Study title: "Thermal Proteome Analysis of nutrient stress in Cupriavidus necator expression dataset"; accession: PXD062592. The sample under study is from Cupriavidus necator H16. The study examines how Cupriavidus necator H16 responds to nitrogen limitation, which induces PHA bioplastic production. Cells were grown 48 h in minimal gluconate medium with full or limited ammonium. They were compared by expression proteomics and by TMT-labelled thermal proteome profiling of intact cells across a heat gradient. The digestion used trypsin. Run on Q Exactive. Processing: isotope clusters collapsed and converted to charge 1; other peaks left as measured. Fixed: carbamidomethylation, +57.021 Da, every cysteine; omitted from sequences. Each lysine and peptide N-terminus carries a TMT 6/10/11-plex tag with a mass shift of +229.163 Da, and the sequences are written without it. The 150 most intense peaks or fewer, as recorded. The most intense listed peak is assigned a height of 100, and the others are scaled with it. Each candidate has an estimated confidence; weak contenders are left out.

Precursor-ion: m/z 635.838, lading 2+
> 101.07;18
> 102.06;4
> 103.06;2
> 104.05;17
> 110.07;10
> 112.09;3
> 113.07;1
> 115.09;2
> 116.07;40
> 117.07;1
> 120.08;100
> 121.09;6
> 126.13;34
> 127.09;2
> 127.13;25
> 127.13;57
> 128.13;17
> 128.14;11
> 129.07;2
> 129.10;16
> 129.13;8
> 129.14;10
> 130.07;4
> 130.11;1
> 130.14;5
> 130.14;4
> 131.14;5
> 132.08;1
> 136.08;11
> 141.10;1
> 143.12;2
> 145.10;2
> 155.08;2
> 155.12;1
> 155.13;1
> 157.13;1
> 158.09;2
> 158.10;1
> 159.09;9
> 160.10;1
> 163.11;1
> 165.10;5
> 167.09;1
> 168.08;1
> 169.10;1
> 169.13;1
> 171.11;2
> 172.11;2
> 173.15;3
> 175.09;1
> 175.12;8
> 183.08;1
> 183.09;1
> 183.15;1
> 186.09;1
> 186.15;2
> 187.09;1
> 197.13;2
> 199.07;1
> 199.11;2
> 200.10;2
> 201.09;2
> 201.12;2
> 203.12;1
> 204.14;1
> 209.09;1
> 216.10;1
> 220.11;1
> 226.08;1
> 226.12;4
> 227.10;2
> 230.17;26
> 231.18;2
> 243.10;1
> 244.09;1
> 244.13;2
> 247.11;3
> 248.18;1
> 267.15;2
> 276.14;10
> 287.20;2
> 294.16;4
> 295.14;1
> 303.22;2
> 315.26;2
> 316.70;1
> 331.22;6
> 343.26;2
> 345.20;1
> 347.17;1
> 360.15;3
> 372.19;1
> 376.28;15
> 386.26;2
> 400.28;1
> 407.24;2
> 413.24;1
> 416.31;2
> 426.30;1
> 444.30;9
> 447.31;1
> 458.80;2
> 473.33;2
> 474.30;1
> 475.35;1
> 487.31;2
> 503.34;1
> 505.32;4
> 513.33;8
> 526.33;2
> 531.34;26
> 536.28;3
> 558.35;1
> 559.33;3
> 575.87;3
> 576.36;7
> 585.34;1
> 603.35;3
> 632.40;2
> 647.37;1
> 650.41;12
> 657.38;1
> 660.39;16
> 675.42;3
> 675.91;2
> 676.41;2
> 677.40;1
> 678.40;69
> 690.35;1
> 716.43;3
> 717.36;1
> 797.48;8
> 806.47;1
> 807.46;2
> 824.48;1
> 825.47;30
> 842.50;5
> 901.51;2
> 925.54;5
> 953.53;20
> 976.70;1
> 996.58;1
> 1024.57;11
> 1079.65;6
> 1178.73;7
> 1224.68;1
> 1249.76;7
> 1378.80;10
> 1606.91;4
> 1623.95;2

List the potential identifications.
TLSFFQAMP (secure, 99%)

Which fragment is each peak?
101.07 imm(Q); 104.05 imm(M); 116.07 y1; 117.07 y1 isotope; 120.08 imm(F); 121.09 imm(F) isotope; 126.13 reporter ion; 127.13 reporter ion; 127.13 reporter ion; 128.13 reporter ion; 128.14 reporter ion; 129.13 reporter ion; 129.14 reporter ion; 130.14 reporter ion; 130.14 reporter ion; 131.14 reporter ion; 172.11 int(QA-CO); 200.10 int(QA); 201.12 int(LS); 230.17 tag ion; 231.18 tag ion isotope; 247.11 y2; 267.15 int(FF-CO); 276.14 int(FQ); 295.14 int(FF); 303.22 a1; 331.22 b1; 347.17 int(FQA); 416.31 a2; 426.30 b2-H2O; 444.30 b2; 503.34 a3; 513.33 b3-H2O; 531.34 b3; 650.41 a4; 660.39 b4-H2O; 678.40 b4; 797.48 a5; 807.46 b5-H2O; 825.47 b5; 925.54 a6; 953.53 b6; 996.58 a7; 1024.57 b7

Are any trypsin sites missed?
No missed cleavages.

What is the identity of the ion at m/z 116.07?
The annotation at m/z 116.07 is y1, which stands for the last residue (P), charge 1+.

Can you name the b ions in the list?
b1, b2, b3, b4, b5, b6 and b7.